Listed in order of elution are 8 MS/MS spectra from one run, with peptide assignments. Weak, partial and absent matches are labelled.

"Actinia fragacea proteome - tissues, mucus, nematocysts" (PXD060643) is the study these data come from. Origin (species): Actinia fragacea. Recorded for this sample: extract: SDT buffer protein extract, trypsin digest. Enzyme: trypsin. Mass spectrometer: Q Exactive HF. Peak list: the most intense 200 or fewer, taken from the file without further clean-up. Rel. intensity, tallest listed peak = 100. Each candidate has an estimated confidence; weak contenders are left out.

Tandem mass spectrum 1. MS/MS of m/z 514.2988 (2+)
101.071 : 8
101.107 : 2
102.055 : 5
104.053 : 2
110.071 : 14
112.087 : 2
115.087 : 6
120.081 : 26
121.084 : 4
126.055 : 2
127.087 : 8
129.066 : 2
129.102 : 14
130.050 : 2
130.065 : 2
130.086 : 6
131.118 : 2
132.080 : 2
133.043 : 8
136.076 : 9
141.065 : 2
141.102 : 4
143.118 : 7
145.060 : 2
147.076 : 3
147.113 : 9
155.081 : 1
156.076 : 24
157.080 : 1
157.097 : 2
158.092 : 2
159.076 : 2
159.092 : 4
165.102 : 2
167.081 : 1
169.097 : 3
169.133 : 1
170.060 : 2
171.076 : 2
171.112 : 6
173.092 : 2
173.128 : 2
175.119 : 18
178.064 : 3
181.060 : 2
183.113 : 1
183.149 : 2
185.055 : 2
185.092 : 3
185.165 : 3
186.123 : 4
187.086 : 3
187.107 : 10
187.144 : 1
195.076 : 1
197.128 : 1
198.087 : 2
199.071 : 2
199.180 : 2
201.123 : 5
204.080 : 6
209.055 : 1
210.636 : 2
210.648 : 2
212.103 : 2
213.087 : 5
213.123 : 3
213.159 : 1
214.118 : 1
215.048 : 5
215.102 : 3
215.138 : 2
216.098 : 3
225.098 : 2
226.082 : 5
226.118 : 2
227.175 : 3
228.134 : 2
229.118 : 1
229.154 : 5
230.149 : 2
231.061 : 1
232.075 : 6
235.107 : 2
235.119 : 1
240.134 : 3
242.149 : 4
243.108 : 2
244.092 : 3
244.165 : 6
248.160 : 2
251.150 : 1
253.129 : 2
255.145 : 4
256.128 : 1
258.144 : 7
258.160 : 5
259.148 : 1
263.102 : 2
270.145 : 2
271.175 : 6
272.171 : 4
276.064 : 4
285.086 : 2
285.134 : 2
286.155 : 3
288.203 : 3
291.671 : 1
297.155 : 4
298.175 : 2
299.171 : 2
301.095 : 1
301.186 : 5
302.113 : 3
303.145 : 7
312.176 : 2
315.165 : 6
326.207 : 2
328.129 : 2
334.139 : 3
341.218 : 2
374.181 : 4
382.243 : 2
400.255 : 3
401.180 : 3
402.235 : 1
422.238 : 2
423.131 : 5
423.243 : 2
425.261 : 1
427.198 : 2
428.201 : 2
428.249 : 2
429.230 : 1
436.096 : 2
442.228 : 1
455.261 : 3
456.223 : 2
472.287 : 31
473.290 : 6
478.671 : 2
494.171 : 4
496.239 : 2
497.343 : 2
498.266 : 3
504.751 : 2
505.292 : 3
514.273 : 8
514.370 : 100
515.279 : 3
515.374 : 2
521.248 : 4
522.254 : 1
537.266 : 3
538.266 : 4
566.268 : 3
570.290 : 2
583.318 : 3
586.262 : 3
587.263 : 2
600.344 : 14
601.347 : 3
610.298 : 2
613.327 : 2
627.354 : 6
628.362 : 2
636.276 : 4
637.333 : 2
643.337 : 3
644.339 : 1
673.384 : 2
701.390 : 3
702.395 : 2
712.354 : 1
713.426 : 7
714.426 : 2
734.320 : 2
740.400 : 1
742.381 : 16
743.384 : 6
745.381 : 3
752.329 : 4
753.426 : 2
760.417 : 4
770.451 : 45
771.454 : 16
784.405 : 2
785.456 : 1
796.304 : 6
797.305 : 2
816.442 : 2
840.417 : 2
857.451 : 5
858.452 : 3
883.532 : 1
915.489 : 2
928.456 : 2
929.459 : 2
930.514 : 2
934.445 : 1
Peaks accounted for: no assignments
First choice: none found

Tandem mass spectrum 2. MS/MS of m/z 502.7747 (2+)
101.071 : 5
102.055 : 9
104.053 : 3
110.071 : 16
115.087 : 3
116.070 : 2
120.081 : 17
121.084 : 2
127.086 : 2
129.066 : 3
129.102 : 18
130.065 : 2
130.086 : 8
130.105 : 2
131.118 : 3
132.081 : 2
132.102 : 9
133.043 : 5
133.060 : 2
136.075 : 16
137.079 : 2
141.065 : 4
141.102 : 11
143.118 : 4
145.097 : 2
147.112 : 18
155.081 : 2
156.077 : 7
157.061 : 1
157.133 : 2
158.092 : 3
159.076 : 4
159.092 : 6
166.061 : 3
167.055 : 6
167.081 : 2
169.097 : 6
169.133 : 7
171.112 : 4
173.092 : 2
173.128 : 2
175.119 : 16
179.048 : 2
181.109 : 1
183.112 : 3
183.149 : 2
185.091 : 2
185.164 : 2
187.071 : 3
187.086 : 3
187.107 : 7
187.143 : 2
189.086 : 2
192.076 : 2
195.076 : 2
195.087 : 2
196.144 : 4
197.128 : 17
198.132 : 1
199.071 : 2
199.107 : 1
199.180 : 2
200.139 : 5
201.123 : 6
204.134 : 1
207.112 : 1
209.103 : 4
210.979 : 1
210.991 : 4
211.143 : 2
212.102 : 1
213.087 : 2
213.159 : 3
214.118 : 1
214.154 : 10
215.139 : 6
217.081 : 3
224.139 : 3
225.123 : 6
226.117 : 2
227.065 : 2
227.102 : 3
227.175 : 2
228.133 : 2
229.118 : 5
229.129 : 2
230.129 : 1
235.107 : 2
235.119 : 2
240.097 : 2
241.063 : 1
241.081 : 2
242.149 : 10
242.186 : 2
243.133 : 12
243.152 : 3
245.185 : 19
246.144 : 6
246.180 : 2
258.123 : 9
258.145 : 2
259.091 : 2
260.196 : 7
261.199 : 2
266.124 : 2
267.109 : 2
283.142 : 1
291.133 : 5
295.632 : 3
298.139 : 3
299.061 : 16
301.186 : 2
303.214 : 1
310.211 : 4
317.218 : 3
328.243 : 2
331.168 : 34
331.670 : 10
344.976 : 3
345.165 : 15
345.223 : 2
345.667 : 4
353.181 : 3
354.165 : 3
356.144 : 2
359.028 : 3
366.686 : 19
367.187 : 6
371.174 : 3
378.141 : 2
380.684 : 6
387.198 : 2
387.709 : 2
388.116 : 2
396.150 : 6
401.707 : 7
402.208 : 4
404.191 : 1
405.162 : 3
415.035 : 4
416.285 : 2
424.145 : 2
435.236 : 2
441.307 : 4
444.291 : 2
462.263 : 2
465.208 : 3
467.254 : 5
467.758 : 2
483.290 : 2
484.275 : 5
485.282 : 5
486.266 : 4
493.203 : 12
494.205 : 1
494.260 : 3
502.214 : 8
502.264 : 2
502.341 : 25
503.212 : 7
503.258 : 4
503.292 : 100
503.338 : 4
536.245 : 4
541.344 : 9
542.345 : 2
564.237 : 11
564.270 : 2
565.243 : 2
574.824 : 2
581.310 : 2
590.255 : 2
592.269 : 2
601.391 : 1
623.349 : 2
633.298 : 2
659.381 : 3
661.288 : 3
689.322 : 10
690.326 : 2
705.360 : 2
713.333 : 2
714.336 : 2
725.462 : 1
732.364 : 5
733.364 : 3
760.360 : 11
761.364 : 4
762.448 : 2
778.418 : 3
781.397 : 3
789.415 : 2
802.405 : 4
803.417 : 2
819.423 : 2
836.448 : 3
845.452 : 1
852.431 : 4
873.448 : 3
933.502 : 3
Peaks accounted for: no assignments
First choice: unassigned

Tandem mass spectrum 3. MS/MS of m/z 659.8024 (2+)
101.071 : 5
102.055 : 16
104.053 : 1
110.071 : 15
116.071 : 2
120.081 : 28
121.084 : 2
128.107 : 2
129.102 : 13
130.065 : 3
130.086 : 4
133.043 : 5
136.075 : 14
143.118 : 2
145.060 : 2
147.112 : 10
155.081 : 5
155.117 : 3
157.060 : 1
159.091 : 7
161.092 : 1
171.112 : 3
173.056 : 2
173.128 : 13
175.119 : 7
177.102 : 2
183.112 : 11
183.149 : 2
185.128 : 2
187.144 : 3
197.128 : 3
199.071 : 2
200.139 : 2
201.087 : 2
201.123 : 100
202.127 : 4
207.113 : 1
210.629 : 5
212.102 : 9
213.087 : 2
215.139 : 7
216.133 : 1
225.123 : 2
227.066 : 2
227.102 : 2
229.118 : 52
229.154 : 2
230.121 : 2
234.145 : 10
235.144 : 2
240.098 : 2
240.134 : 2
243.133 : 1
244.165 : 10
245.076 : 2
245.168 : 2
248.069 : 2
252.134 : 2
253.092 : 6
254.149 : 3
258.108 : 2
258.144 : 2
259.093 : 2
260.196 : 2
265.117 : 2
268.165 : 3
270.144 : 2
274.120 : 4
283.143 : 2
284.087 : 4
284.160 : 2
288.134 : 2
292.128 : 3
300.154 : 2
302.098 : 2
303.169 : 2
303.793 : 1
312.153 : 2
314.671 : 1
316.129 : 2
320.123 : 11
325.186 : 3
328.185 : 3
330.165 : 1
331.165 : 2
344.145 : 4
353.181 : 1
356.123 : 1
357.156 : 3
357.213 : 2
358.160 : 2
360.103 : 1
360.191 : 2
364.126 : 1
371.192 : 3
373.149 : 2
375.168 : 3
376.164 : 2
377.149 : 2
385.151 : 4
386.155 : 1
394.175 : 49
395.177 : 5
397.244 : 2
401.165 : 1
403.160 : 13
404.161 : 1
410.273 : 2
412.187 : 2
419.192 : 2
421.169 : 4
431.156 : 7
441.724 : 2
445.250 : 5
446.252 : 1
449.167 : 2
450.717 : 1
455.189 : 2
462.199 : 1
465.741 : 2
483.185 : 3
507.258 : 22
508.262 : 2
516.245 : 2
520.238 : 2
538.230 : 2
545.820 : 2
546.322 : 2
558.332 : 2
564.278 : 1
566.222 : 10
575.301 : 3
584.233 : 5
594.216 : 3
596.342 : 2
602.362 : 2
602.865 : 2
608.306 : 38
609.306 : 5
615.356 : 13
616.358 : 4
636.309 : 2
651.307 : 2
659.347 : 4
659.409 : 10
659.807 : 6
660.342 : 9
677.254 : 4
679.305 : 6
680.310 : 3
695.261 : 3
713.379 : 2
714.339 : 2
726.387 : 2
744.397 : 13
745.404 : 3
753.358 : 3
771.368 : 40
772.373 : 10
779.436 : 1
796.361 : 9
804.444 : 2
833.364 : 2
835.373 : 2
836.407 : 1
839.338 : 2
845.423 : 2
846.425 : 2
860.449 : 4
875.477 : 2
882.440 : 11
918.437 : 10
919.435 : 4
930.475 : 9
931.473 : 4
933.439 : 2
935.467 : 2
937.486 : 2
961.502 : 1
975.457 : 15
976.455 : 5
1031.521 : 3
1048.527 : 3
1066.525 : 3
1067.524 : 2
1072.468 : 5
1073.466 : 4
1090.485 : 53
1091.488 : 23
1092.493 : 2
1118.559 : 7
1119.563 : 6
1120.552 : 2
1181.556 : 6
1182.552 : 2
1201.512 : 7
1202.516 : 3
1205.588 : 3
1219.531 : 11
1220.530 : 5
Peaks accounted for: no assignments
First choice: unassigned

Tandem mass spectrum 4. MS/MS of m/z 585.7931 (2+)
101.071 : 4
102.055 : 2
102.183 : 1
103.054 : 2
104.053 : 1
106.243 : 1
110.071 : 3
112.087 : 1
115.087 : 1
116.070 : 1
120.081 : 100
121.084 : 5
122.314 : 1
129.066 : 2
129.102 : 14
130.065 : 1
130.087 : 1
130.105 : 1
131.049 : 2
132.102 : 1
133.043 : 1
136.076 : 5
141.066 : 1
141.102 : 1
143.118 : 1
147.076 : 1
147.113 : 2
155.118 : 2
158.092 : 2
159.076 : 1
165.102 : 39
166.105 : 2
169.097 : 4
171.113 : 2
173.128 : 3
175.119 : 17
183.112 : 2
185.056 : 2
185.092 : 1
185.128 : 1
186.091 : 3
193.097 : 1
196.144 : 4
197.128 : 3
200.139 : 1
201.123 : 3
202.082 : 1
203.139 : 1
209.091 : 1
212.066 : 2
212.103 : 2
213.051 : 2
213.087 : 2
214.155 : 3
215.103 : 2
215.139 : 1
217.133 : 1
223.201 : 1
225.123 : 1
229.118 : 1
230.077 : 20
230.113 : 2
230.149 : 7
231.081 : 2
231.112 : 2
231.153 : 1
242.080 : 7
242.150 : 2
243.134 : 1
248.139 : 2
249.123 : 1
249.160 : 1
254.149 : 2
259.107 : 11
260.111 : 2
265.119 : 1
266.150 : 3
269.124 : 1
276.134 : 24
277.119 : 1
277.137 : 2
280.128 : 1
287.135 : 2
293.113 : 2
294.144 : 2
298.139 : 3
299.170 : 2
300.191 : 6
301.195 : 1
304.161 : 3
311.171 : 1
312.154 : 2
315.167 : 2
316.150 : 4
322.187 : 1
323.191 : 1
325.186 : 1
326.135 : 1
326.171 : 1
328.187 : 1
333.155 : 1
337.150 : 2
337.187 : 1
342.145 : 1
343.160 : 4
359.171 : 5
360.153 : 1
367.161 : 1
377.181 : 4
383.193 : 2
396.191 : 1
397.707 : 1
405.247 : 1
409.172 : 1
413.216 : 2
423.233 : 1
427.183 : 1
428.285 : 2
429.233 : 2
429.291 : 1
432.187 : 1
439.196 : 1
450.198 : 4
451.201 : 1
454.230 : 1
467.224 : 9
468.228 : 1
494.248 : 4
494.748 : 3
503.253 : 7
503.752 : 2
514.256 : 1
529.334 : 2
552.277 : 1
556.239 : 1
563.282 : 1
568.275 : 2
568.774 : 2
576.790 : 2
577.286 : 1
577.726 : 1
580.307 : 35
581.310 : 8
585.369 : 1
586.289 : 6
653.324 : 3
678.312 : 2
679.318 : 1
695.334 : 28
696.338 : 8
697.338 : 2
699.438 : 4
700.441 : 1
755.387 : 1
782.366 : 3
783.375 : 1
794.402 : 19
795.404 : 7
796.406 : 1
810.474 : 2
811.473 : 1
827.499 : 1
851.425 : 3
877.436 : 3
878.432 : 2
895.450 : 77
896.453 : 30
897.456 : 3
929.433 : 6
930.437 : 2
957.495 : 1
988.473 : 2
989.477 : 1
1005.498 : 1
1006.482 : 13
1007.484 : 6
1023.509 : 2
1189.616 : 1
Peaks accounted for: 101.07 (a1) | 102.06 (Imm-E) | 112.09 (Imm-R-NH3) | 120.08 (Imm-F) | 121.08 (Imm-F isotope) | 158.09 (y1-NH3) | 175.12 (y1) | 214.16 (a2) | 225.12 (b2-NH3) | 242.15 (b2) | 322.19 (y2) | 423.23 (y3) | 552.28 (y4) | 576.79 (precursor-H2O++) | 653.32 (y5) | 782.37 (y6) | 783.38 (y6 isotope) | 929.43 (y7) | 930.44 (y7 isotope)
First choice: QIFETETFR (75%); else none of these (25%)

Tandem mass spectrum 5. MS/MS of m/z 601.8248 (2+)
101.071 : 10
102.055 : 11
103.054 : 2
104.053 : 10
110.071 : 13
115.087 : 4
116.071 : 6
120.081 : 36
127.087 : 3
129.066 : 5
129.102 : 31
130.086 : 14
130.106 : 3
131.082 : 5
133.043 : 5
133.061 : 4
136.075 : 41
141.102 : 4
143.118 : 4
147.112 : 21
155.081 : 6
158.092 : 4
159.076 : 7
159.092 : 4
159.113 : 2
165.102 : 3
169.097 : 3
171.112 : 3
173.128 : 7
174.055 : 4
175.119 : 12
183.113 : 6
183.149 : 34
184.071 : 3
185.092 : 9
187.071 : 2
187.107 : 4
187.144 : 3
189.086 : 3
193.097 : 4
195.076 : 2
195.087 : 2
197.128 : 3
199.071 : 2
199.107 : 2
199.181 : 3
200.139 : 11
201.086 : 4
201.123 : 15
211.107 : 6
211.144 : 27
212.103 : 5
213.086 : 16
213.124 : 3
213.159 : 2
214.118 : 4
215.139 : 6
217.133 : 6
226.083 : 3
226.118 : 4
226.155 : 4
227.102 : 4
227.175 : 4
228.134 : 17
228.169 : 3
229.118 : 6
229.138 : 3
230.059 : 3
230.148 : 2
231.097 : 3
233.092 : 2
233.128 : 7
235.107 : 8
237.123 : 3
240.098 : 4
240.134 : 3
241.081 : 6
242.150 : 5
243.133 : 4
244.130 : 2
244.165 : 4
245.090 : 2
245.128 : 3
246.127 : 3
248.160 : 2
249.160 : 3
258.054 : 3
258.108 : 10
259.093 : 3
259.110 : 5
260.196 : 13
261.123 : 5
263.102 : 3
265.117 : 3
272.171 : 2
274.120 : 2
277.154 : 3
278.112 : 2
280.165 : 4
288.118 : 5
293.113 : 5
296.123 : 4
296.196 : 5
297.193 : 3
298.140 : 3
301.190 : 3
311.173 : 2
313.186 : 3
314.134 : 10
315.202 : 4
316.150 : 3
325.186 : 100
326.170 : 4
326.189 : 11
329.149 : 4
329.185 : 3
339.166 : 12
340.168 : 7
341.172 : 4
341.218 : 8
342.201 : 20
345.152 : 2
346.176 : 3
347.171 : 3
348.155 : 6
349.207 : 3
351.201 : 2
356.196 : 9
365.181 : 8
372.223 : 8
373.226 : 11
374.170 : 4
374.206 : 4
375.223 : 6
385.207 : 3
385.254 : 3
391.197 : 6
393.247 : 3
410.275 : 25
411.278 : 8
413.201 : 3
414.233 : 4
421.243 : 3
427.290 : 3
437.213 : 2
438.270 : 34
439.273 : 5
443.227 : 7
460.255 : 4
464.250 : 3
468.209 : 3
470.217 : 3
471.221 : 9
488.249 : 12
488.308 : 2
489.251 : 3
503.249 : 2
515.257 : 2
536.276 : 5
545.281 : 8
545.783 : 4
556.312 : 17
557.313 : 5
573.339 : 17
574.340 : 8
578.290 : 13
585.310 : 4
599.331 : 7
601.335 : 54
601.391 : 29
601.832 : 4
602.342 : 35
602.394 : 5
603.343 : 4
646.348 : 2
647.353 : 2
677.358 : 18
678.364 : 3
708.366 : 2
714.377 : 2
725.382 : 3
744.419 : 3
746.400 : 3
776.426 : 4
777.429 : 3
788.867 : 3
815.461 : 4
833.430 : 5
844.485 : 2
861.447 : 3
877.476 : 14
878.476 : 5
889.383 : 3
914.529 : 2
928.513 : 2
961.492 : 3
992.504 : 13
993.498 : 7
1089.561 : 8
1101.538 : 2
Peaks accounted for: no assignments
First choice: no confident match

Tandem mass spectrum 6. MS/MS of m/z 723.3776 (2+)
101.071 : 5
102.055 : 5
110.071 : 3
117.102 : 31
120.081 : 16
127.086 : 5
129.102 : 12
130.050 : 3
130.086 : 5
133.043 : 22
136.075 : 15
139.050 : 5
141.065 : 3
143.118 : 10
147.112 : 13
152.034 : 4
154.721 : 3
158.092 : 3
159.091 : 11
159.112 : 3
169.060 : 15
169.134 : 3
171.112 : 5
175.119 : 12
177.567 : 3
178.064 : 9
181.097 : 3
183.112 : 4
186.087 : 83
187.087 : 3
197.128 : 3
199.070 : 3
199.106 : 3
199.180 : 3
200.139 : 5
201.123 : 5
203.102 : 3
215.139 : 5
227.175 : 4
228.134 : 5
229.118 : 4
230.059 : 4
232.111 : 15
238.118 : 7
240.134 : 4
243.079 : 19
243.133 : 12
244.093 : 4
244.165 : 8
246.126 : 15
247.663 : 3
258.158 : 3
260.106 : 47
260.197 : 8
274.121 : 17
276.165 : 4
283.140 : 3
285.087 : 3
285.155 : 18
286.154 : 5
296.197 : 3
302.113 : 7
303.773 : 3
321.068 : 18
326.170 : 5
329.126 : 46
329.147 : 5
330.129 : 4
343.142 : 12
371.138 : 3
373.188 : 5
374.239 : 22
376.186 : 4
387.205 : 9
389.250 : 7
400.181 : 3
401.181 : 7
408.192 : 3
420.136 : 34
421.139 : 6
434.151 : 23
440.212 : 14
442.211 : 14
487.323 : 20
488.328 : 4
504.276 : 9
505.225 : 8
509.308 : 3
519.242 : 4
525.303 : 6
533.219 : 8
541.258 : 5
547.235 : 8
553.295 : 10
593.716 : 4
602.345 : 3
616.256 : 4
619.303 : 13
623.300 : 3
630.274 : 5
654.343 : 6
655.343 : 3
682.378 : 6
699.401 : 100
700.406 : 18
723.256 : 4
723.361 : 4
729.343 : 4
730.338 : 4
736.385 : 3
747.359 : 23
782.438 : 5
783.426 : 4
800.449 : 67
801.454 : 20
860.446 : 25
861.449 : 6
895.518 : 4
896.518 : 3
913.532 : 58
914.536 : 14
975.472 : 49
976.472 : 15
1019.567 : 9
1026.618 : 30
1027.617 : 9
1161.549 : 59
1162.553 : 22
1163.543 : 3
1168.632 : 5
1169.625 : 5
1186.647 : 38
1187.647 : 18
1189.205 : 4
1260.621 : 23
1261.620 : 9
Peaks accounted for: no assignments
First choice: no confident match
A peptide near this m/z would explain some peaks: GQVWDLQDDLTR (2+), giving 175.12 (y1) | 186.09 (b2) | 276.17 (y2) | 285.16 (b3) | 389.25 (y3) | 504.28 (y4) | 619.30 (y5) | 747.36 (y6) | 860.45 (y7) | 975.47 (y8) | 1161.55 (y9) | 1260.62 (y10)

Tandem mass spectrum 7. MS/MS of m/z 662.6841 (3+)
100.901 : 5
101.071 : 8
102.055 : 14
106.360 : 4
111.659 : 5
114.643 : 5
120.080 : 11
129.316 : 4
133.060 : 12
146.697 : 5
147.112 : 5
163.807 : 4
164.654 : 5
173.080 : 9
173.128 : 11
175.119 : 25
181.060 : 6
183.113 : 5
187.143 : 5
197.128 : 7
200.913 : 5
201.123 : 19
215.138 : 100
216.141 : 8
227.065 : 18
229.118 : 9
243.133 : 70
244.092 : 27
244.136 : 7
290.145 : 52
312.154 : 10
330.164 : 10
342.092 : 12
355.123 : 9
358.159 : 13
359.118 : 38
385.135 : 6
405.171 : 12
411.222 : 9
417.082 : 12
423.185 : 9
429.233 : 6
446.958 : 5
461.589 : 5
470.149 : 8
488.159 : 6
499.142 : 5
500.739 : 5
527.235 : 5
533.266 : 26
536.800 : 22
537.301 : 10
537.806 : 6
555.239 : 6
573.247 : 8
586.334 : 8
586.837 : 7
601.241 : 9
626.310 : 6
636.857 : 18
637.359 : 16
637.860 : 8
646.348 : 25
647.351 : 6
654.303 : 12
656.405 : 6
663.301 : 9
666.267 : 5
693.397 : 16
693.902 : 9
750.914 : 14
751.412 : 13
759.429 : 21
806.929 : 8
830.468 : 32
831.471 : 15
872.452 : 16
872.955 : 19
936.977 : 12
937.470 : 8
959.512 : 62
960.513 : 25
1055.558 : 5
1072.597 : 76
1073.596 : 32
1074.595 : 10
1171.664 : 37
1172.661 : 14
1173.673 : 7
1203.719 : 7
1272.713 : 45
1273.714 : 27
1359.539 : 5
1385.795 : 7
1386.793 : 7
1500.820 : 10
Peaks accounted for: no assignments
First choice: no reliable match

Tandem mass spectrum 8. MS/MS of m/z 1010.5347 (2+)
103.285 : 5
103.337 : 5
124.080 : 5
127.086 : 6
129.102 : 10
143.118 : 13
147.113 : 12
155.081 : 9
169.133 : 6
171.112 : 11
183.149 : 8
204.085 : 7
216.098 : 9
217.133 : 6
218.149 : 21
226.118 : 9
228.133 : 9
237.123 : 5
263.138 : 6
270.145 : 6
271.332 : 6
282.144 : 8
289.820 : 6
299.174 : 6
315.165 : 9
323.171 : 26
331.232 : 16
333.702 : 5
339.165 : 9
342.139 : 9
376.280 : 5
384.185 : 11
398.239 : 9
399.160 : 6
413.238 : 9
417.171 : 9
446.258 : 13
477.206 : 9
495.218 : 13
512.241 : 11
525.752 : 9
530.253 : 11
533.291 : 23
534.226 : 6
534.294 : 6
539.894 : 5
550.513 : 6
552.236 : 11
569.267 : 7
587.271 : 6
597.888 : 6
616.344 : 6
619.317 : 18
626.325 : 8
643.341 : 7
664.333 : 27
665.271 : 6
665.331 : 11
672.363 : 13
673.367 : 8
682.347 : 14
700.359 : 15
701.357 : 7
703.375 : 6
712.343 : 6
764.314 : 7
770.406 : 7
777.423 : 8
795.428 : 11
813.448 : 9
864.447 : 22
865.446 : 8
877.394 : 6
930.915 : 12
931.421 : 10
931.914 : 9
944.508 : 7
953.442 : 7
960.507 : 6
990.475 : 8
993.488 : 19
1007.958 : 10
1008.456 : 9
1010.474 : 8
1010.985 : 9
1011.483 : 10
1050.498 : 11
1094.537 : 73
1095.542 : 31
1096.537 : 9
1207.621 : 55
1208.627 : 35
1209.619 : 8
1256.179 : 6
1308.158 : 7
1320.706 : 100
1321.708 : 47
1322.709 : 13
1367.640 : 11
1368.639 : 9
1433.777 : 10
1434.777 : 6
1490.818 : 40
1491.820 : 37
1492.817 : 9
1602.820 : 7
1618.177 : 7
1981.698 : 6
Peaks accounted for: no assignments
First choice: none found